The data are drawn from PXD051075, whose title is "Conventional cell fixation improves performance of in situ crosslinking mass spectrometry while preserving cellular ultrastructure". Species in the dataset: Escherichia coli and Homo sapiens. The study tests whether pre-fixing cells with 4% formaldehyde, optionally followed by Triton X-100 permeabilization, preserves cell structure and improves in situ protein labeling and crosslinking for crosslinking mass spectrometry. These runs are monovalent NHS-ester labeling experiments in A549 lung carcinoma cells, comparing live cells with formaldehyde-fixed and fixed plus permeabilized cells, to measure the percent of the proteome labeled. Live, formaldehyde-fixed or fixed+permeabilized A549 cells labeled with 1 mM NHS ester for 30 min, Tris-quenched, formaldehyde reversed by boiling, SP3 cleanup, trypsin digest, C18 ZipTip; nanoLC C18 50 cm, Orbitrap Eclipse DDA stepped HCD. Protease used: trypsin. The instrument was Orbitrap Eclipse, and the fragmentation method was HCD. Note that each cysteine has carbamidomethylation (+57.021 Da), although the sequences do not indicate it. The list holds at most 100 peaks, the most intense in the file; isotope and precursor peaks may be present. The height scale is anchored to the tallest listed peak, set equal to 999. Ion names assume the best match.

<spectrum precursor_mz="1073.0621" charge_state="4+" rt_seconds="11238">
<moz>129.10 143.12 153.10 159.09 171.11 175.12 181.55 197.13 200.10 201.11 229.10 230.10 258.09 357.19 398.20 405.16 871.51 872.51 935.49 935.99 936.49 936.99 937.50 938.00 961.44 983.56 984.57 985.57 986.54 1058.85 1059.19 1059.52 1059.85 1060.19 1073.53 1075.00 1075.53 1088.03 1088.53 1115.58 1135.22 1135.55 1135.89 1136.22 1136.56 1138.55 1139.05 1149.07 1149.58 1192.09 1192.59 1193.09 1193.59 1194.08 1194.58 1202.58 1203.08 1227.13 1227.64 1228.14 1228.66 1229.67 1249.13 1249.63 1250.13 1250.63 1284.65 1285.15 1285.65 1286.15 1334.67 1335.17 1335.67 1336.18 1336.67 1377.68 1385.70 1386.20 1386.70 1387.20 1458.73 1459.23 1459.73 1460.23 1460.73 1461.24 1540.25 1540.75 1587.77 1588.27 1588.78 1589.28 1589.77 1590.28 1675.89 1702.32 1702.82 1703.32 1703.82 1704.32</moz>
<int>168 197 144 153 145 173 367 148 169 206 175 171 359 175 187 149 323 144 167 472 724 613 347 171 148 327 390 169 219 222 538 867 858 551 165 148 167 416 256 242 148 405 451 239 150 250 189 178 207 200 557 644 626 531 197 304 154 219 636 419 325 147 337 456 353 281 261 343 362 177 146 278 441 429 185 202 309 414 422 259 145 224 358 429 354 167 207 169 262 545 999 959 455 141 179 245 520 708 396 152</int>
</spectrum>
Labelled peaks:
- 871.51: y8
- 986.54: y9
- 1115.58: y10
- 1228.66: y11
- 1227.13: b22^2
- 129.10: y1-H2O
- 159.09: imm W
- 872.51: y8 iso1
Sequence: SKDIVLVAYSALGSHREEPWVDPN[Deamidated]SPVLLEDPVLCALAK
Posterior probability: 30%
Runners-up: SKDIVLVAYSALGSHREEPWVDPNSPVLLEDPVLCALAK at M+1 (10%)
Neutral mass: 4288.219 Da